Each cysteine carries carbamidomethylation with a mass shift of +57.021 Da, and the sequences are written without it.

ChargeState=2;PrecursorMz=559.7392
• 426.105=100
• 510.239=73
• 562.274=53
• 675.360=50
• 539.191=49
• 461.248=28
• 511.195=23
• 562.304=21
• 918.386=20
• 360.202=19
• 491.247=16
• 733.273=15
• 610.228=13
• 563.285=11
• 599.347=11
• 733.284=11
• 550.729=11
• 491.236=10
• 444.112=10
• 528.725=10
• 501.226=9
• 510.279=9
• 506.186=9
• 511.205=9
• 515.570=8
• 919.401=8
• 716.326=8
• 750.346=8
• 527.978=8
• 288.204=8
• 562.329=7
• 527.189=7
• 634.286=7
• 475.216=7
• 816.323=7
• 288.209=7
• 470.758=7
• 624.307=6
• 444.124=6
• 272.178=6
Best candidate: EAY(ph)IAMGQR
Confidence: 99%
PTMs: phosphorylation on Y3
Calculated monoisotopic mass: 1117.4627 Da
Error: +1.0 ppm
Assigned peaks:
360.20: y3 +GQR
491.24: y4 +M
562.27: y5 +A
675.36: y6 +I
918.39: y7 +Y(ph)
444.11: b3 +EAY(ph)
426.11: b3-H2O
539.19: b4-H2O
610.23: b5-H2O
550.73: precursor-H2O(2+)

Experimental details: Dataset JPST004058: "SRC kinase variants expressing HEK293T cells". The sample analysed here came from Homo sapiens. Sample details: strain: HEK293T; material: cell lysate; extract: TiO2 phosphopeptide enrichment. Digestion: trypsin.